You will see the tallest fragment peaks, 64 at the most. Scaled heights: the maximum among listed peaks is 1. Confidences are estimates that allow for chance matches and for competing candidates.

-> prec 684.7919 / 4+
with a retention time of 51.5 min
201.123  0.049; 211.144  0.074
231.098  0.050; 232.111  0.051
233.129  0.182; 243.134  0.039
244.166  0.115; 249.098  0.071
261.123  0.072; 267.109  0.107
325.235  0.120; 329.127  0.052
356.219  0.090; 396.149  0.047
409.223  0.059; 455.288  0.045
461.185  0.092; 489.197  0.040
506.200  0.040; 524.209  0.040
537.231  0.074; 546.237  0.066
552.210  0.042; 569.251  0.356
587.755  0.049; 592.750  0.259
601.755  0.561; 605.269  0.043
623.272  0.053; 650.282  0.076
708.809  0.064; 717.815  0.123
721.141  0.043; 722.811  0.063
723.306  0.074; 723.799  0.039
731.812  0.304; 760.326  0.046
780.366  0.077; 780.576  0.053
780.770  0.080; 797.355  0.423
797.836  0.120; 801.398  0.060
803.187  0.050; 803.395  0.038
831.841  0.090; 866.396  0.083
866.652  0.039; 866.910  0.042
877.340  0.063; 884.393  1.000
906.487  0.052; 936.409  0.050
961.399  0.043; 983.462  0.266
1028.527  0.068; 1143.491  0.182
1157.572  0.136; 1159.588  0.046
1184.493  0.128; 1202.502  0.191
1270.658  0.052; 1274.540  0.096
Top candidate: EHEQVHC[Carbamidomethyl]GPQPYMC[Carbamidomethyl]VSIDC[Carbamidomethyl]YAR
Match confidence: 0.99
Next best: none
Modifications: carbamidomethylation on C7, carbamidomethylation on C14 and carbamidomethylation on C19; Elemental formula: C114H170N34O37S4; Mass error: +1.3 ppm; From protein: Zinc finger protein Rlf (RLF, Q13129); Taxon: Homo sapiens; Precursor neutral mass: 2735.138 Da
Identified fragments: 201.123 (internal-SI); 233.129 (internal-PY-CO); 249.098 (b2-H2O+); 261.123 (internal-PY); 267.109 (b2+); 396.149 (b3+); 409.223 (y3+); 489.197 (b8++); 506.200 (b4-H2O+); 524.209 (b4+); 552.210 (internal-IDC[Carbamidomethyl]Y); 569.251 (y4+); 592.750 (b10-H2O++); 601.755 (b10++); 605.269 (b5-H2O+); 623.272 (b5+); 650.282 (b11++); 722.811 (b12-H2O++); 723.306 (b18+++); 731.812 (b12++); 797.355 (y6+); 877.340 (b14++); 884.393 (y7+); 961.399 (b16-H2O++); 983.462 (y8+); 1143.491 (y9+); 1184.493 (b10-H2O+); 1202.502 (b10+); 1274.540 (y10+)

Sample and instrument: The origin of the sample is Homo sapiens. The sample was digested using trypsin. Spectra were acquired by HCD fragmentation.